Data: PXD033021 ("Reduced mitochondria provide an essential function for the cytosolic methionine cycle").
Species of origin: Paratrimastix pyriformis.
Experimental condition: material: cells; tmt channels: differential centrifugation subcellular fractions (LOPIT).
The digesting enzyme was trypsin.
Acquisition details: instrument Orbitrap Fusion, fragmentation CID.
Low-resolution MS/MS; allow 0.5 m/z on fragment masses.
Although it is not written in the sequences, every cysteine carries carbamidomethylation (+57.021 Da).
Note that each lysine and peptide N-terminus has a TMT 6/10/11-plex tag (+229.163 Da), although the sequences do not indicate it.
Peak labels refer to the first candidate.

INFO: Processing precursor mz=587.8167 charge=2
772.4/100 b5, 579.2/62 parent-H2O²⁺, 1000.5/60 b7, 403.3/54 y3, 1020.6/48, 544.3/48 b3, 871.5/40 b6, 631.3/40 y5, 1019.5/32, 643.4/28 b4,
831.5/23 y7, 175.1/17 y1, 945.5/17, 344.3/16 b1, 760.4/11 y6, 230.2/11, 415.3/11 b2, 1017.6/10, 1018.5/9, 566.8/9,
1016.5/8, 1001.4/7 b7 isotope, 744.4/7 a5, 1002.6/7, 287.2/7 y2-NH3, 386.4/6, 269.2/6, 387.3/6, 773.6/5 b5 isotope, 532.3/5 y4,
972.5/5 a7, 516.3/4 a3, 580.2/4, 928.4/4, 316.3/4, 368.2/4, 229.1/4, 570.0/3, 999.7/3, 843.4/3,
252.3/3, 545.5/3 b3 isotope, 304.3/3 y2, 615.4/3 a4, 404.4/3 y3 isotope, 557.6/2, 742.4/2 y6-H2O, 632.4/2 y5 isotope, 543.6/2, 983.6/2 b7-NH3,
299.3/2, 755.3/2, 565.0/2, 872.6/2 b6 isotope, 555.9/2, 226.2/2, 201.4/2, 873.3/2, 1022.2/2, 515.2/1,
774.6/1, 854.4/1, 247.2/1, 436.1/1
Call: NAEVEVER, probability 99%
Modified residues: only the fixed ones; Monoisotopic mass: 1173.6193 Da; Cleavages seen: 7 of 7; From protein: DEAD-box ATP-dependent RNA helicase 28 (PAPYR_582, A0ABQ8UTZ3); Species: Paratrimastix pyriformis; Observed mass: 1173.619 Da; Residues whose order the peaks leave open: none